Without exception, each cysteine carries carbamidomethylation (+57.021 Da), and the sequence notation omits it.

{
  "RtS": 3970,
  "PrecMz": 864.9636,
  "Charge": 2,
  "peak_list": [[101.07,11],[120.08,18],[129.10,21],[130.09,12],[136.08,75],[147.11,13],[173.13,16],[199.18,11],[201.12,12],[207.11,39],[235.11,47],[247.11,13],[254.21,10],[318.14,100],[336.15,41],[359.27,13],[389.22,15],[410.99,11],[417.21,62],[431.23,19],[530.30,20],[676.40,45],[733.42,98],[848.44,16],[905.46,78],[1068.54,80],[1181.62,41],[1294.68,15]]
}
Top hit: AYTVLLYGN[Deamidated]GPGYVLK, secure
Mods: deamidation on N9; Formula: C83H125N17O23; Monoisotopic mass: 1727.9134 Da; Precursor mass error: -0.4 ppm; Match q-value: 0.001; Neutral mass: 1727.913 Da
What each peak is: y1 (147.11), y3 (359.27), y6 (676.40), y7 (733.42), y8 (848.44), y9 (905.46), y10 (1068.54), y11 (1181.62), y12 (1294.68), b2 (235.11), b3 (336.15), y1-H2O (129.10), y1-NH3 (130.09), b3-H2O (318.14), b4-H2O (417.21), b5-H2O (530.30), a2 (207.11), internal TV-CO (173.13), internal TV (201.12), imm. Y (136.08)

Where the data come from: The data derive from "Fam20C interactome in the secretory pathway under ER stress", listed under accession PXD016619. Taxon: Homo sapiens. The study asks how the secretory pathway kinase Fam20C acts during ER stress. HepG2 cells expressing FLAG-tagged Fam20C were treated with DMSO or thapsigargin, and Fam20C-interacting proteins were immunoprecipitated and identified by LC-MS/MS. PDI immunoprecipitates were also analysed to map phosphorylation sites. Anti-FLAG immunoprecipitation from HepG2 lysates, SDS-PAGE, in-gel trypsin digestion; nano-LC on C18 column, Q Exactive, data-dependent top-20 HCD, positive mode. Conditions of this sample: strain: HepG2; material: cells; genotype: FLAG-tagged Fam20C overexpression; extract: anti-FLAG immunoprecipitation, in-gel digest. Digestion of the proteins employed trypsin. The instrument was Q Exactive, and the fragmentation method was HCD.